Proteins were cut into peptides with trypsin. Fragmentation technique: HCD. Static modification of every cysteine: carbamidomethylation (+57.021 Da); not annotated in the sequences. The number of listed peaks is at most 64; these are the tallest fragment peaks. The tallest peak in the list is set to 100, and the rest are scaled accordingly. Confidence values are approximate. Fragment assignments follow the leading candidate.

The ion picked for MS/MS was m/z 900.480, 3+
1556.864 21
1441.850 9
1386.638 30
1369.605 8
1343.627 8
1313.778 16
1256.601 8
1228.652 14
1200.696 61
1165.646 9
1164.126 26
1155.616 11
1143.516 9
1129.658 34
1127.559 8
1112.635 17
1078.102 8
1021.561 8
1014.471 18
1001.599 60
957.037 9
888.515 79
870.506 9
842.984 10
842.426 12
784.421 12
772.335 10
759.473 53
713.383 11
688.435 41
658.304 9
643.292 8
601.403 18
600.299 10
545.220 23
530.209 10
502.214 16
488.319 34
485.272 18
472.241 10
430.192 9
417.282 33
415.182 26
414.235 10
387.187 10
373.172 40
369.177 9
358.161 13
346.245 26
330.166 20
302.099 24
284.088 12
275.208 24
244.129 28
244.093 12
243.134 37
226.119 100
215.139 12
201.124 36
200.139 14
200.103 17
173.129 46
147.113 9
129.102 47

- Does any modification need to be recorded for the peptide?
  Yes. To be listed: carbamylation on the N-terminus.

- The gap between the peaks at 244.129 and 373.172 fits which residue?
  Peak-to-peak difference 129.043; matches glutamate (E), residue mass 129.043.

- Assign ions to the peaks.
  147.113 -> y1 +K; 275.208 -> y2 +K; 346.245 -> y3 +A; 417.282 -> y4 +A; 488.319 -> y5 +A; 601.403 -> y6 +L; 688.435 -> y7 +S; 759.473 -> y8 +A; 888.515 -> y9 +E; 1001.599 -> y10 +L; 1129.658 -> y11 +Q; 1200.696 -> y12 +A; 1313.778 -> y13 +I; 1441.850 -> y14 +Q; 1556.864 -> y15 +D; 842.984 -> y16 2+ +K; 957.037 -> y18 2+ +DL; 1021.561 -> y19 2+ +E; 1078.102 -> y20 2+ +L; 1164.126 -> y22 2+ +GD; 1228.652 -> y23 2+ +E; 244.129 -> b2 +(carb)-SL; 373.172 -> b3 +E; 430.192 -> b4 +G; 545.220 -> b5 +D; 658.304 -> b6 +L; 1386.638 -> b12; 129.102 -> y1-H2O; 870.506 -> y9-H2O; 1112.635 -> y11-NH3; 1155.616 -> y22-NH3 2+; 226.119 -> b2-H2O; 1369.605 -> b12-NH3; 173.129 -> SL-CO internal; 200.103 -> AQ internal; 200.139 -> AK internal; 201.124 -> SL internal; 215.139 -> LE-CO internal; 243.134 -> LE internal; 244.093 -> DQ internal; 284.088 -> EGD-H2O internal; 302.099 -> EGD internal; 358.161 -> DLE internal; 415.182 -> LEGD internal; 472.241 -> DLKD internal; 485.272 -> LKDQ internal

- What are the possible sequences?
  (carb)-SLEGDLEDLKDQIAQLEASLAAAKK, probability 99%

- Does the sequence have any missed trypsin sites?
  Yes; the enzyme missed 2, after K10 and K24.

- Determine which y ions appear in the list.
  y1, y2, y3, y4, y5, y6, y7, y8, y9, y10, y11, y12, y13, y14, y15, y16, y18, y19, y20, y22 and y23.

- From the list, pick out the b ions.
  b2, b3, b4, b5, b6 and b12.